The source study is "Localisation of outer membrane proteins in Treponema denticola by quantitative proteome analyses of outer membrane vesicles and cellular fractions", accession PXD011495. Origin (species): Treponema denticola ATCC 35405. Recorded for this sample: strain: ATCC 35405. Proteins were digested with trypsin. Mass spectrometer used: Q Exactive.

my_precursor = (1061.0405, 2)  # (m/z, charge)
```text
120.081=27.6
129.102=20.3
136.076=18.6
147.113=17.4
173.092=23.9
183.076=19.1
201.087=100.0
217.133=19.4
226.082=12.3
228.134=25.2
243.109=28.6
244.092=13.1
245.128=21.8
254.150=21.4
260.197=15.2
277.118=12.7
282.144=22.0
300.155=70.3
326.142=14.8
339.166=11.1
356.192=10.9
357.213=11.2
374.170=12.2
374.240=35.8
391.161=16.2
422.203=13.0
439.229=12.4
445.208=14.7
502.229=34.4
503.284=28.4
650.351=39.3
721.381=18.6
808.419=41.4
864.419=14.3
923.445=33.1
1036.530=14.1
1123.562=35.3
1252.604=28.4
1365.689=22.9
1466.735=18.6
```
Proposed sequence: EAVLNQTLESIDSAFENLK (prob. 0.99)
Molecular formula: C92H149N23O34
Monoisotopic mass: 2120.0637 Da
Error: +1.3 ppm
Matched intensity: 79%
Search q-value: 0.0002
From protein: Uncharacterized protein (TDE_2293, Q73KC5)
Position in protein: 915-933
Neutral mass: 2120.066 Da
Residues whose order the peaks leave open: E1-A2, L4-Q6
Marked peaks:
120.081,imm F
129.102,y1-H2O
147.113,y1
173.092,a2
183.076,b2-H2O
201.087,b2
226.082,int(EN-H2O)
228.134,int(LN)
243.109,int(NQ)
244.092,int(EN)
260.197,y2
277.118,int(FE)
282.144,b3-H2O
300.155,b3
356.192,int(LNQ)
357.213,y3-NH3
374.240,y3
391.161,int(FEN)
503.284,y4
650.351,y5
721.381,y6
808.419,y7
923.445,y8
1036.530,y9
1123.562,y10
1252.604,y11
1365.689,y12
1466.735,y13